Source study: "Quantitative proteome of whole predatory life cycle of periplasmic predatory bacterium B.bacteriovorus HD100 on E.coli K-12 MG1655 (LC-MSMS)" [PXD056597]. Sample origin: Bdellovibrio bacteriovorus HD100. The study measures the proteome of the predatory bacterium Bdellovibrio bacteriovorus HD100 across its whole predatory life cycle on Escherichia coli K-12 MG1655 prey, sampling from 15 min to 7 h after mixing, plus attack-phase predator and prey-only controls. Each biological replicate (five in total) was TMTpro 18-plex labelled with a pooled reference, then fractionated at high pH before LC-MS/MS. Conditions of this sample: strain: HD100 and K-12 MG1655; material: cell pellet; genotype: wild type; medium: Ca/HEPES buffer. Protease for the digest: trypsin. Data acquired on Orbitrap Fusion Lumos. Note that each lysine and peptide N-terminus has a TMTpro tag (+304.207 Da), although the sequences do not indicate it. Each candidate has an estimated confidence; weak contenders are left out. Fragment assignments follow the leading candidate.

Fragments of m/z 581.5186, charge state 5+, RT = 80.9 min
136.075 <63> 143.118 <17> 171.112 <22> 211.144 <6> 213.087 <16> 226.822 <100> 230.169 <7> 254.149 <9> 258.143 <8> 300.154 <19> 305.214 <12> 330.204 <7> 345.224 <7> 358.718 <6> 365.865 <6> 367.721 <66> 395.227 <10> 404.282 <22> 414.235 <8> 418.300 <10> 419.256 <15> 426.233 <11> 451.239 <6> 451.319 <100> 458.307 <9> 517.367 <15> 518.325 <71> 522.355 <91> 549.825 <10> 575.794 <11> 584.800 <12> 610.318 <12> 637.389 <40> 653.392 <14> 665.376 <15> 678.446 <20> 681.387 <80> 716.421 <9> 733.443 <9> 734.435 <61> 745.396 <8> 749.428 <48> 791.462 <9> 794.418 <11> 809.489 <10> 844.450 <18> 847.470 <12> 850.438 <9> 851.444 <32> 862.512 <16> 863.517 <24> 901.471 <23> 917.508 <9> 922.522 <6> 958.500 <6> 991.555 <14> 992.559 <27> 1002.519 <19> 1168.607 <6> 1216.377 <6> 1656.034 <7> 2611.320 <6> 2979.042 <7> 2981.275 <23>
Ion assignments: {"y1 +K": 451.32, "y2 +A": 522.36, "y3 +D": 637.39, "y4 +P": 734.44, "y4^2+": 367.72, "y6 +ST": 922.52, "b1 +V": 404.28, "b2 +N": 518.33, "b3 +Y": 681.39, "b4 +Y": 844.45, "b5 +G": 901.47, "b6 +T": 1002.52, "y4-H2O": 716.42, "y4-H2O^2+": 358.72, "a3": 653.39, "internal VA-CO": 143.12, "internal VA": 171.11, "internal PL": 211.14, "internal PD": 213.09, "internal VAS": 258.14, "internal PSPL": 395.23, "internal PLSQ": 426.23, "internal PSPLSQ": 610.32, "immonium Y": 136.08, "tag ion": 305.21}
First choice: VNYYGTPSPLSQVASISTPDAK
Confidence in the match: 0.99
Other contenders: none in contention
Molecular formula: C118[13C]14H209N27[15N]4O41
Share of listed intensity explained: 58%
Protein: Ribosome-recycling factor (frr, P61302)
Position in protein: 43-64
Species: Bdellovibrio bacteriovorus
Precursor neutral mass: 2902.557 Da
Residues the ladder does not order: P7-I16, S17-T18